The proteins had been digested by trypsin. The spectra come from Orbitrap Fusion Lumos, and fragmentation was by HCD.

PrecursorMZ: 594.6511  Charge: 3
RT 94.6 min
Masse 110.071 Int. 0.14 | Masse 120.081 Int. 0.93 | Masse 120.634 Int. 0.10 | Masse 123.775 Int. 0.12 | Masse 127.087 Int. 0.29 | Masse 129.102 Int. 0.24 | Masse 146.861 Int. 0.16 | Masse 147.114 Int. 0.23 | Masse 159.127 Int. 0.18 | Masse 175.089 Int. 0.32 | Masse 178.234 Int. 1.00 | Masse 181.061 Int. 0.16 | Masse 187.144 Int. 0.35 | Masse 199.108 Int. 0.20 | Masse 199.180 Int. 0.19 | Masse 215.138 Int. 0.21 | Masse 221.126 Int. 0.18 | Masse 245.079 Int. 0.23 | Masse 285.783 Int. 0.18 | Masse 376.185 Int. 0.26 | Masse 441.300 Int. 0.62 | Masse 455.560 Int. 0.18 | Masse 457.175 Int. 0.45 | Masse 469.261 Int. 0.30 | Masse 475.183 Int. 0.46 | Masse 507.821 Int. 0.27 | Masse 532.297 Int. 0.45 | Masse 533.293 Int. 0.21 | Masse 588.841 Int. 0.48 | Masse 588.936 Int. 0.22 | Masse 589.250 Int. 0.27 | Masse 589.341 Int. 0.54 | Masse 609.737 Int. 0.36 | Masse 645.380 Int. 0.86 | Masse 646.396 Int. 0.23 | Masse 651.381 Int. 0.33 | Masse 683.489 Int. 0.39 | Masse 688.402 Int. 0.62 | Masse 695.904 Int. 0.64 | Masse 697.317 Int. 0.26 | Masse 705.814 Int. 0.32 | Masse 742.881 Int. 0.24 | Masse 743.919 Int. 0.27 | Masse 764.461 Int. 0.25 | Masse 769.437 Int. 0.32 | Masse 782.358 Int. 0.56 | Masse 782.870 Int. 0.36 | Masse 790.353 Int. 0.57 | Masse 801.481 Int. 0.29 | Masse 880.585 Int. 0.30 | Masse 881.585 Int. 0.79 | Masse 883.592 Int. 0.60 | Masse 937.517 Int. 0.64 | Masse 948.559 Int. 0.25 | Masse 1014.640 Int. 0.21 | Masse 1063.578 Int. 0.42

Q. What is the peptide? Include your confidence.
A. EDFTLLDFINAVKEK
Conf.: 99%

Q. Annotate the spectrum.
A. Imm-F at 120.081; y1-H2O at 129.102; y1 at 147.114; b2 at 245.079; b4-H2O at 475.183; y9^2+ at 532.297; y10^2+ at 588.841; y10^2+ isotope at 589.341; y11^2+ at 645.380; y6 at 688.402; y12^2+ at 695.904; y13^2+ at 769.437; y7 at 801.481; y8 at 948.559; y9 at 1063.578

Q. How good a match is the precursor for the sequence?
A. +3.8 ppm, based on a calculated m/z of 594.6488.

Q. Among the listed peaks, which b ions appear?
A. b2.

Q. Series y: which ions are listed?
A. y1, y6, y7, y8, y9, y10, y11, y12 and y13.